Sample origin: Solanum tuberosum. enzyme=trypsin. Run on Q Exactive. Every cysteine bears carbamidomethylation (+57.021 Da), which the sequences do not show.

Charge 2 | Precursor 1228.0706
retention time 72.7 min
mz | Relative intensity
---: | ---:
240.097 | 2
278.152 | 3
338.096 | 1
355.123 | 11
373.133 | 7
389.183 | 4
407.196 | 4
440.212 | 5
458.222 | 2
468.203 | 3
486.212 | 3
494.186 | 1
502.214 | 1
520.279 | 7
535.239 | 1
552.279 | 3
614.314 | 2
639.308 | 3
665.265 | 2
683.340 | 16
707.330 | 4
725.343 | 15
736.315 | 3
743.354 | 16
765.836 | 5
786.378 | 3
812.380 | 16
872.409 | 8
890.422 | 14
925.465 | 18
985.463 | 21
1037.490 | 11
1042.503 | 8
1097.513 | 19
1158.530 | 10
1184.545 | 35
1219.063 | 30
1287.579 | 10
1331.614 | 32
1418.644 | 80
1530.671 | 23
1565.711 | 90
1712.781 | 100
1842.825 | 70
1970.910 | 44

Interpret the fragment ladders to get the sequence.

At charge 2+, a precursor m/z of 1228.0706 gives a neutral mass of 2454.127 Da.

Reading from the C-terminal end, the y series starts at water plus a proton (19.018):
y2 278.152: +259.134 = a gap that fits K + M (order open)
y3 407.196: +129.044 = E
y4 520.279: +113.083 = L/I
y5 683.340: +163.061 = Y
y6 812.380: +129.040 = E
y7 925.465: +113.085 = L/I
y9 1097.513: +172.048 = a gap that fits D + G (order open)
y10 1184.545: +87.032 = S
y11 1331.614: +147.069 = F
y12 1418.644: +87.030 = S
y13 1565.711: +147.067 = F
y14 1712.781: +147.070 = F
The whole peptide (MH+) lies 742.35 above the last y ion, matching a gap of unknown composition

b series | from N-terminus | start H+ (1.007):
b ion 373.133: +372.126 = a gap of unknown composition
b ion 486.212: +113.079 = L/I
b ion 614.314: +128.102 = K
b ion 743.354: +129.040 = E
b ion 890.422: +147.068 = F
b ion 1037.490: +147.068 = F
b ion 1530.671: +493.181 = a gap of unknown composition

Reading, N- to C-terminus: [372.126]LKEFFSFS[172.048]LEYLE[259.134] (unresolved stretches are given as masses). I and L are not distinguished.

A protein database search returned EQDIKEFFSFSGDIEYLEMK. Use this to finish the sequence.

Gap 372.126 -> EQD (372.128)
Gap 172.048 -> GD (172.048)
Gap 259.134 -> MK (259.135)
Its calculated mass is 2454.130 Da, and the precursor gives 2454.127.

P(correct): 99%
Explained peaks: 278.152 -> y2+ | 407.196 -> y3+ | 520.279 -> y4+ | 683.340 -> y5+ | 812.380 -> y6+ | 925.465 -> y7+ | 1097.513 -> y9+ | 1184.545 -> y10+ | 1331.614 -> y11+ | 1418.644 -> y12+ | 1565.711 -> y13+ | 1712.781 -> y14+ | 985.463 -> y16++ | 373.133 -> b3+ | 486.212 -> b4+ | 614.314 -> b5+ | 743.354 -> b6+ | 890.422 -> b7+ | 1037.490 -> b8+ | 1530.671 -> b13+ | 765.836 -> b13++ | 389.183 -> y3-H2O+ | 240.097 -> b2-H2O+ | 355.123 -> b3-H2O+ | 468.203 -> b4-H2O+ | 725.343 -> b6-H2O+ | 872.409 -> b7-H2O+ | 458.222 -> a4+ | 1219.063 -> precursor-H2O++ | 535.239 -> int(EYLE) | 552.279 -> int(KEFF)